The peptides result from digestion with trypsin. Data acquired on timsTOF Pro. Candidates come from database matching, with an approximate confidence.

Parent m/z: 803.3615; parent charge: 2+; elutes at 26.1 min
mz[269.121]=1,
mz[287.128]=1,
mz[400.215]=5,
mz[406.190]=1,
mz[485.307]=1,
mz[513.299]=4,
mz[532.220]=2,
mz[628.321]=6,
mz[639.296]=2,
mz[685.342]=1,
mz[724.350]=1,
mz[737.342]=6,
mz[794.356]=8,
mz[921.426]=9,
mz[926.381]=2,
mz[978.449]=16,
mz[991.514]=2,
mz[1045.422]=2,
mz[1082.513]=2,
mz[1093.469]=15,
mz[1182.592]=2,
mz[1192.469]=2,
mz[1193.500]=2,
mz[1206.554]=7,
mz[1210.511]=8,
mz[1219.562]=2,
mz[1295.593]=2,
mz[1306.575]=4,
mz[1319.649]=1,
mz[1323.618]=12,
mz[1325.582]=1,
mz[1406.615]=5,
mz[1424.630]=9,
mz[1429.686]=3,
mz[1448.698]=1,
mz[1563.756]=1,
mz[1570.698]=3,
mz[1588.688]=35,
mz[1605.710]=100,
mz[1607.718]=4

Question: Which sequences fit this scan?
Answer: QEEHSSIDHFITY
Conf.: 0.99

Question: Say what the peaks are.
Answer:
1082.513  y9
1219.562  y10
406.190  b7(2+)
926.381  b8
532.220  b9(2+)
1210.511  b10
1323.618  b11
1424.630  b12
1045.422  b9-18
1193.500  b10-17
1306.575  b11-17
1406.615  b12-18
1295.593  a11
794.356  prec-18(2+)
1605.710  prec

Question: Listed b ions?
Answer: b7, b8, b9, b10, b11 and b12.

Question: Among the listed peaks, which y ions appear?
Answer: y9 and y10.

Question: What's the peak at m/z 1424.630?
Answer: The annotation at m/z 1424.630 is b12, which stands for the first 12 residues (QEEHSSIDHFIT), charge 1+.

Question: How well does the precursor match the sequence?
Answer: Theoretical m/z = 803.3626, thus error = -1.4 ppm.